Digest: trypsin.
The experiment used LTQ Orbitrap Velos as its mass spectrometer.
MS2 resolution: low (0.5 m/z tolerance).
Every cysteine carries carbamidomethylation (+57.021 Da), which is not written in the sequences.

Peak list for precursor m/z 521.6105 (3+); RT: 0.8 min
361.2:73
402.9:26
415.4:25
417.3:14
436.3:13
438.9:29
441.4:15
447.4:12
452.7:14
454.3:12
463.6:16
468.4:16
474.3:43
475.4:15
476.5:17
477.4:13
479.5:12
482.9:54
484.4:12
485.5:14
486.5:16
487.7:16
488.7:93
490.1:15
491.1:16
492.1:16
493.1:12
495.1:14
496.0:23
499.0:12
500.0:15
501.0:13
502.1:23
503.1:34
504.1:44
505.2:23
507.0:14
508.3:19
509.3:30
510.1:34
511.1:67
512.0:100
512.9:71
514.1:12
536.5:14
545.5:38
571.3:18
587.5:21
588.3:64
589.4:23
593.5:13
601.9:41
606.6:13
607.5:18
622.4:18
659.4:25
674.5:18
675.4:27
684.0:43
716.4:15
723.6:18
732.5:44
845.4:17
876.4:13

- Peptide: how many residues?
  Residue count: 15.

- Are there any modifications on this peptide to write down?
  Nope.

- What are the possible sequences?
  VPVAHTLDAANIADR, 99%

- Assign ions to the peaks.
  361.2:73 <y3>
402.9:26 <none>
415.4:25 <none>
417.3:14 <b8^2+>
436.3:13 <none>
438.9:29 <none>
441.4:15 <none>
447.4:12 <none>
452.7:14 <none>
454.3:12 <none>
463.6:16 <none>
468.4:16 <none>
474.3:43 <y4>
475.4:15 <y4 13C>
476.5:17 <none>
477.4:13 <none>
479.5:12 <none>
482.9:54 <none>
484.4:12 <none>
485.5:14 <none>
486.5:16 <none>
487.7:16 <none>
488.7:93 <b10^2+ or y14^3+>
490.1:15 <none>
491.1:16 <none>
492.1:16 <none>
493.1:12 <none>
495.1:14 <none>
496.0:23 <none>
499.0:12 <none>
500.0:15 <none>
501.0:13 <none>
502.1:23 <none>
503.1:34 <none>
504.1:44 <none>
505.2:23 <none>
507.0:14 <none>
508.3:19 <none>
509.3:30 <none>
510.1:34 <none>
511.1:67 <none>
512.0:100 <none>
512.9:71 <none>
514.1:12 <none>
536.5:14 <none>
545.5:38 <b11^2+>
571.3:18 <y5-17>
587.5:21 <none>
588.3:64 <y5>
589.4:23 <y5 13C>
593.5:13 <none>
601.9:41 <b12^2+>
606.6:13 <none>
607.5:18 <none>
622.4:18 <none>
659.4:25 <y6>
674.5:18 <none>
675.4:27 <none>
684.0:43 <y13^2+>
716.4:15 <none>
723.6:18 <none>
732.5:44 <y14^2+>
845.4:17 <y8>
876.4:13 <none>

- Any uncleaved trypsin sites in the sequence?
  Zero.

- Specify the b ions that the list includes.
  b8, b11 and b12.